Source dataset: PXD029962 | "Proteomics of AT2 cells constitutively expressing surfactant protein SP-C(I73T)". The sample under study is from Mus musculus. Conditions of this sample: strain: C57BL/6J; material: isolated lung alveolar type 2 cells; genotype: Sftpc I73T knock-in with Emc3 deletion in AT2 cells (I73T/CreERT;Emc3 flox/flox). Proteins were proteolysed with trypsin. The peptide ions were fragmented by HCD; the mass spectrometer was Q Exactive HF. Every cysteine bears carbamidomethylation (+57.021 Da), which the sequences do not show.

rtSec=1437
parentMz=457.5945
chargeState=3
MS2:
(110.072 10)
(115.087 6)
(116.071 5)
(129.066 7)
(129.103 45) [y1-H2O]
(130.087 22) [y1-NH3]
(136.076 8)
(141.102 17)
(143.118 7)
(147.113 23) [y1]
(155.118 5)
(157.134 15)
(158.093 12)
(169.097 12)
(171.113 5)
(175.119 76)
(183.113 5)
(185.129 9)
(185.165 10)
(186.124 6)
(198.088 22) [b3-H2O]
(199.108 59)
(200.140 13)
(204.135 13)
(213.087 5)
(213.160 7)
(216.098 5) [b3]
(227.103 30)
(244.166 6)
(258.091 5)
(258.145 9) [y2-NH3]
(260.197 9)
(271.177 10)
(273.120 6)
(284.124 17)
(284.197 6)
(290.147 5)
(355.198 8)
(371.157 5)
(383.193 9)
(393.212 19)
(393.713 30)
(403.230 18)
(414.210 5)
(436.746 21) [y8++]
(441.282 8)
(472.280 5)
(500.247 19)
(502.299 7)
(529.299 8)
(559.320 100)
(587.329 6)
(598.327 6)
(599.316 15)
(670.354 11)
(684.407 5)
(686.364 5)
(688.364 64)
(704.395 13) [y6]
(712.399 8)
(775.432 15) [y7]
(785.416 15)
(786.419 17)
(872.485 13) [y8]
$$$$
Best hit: GSALVAPASDKVQK
ID confidence: fairly confident, 90%
PTMs: none
Chemical formula: C59H103N17O20
Precursor mass error: +3.7 ppm
Matched intensity: 19%
Organism: Mus musculus
Measured neutral mass: 1369.762 Da
Order not fixed by the main ion series: G1-A3, L4-A6, S9-Q13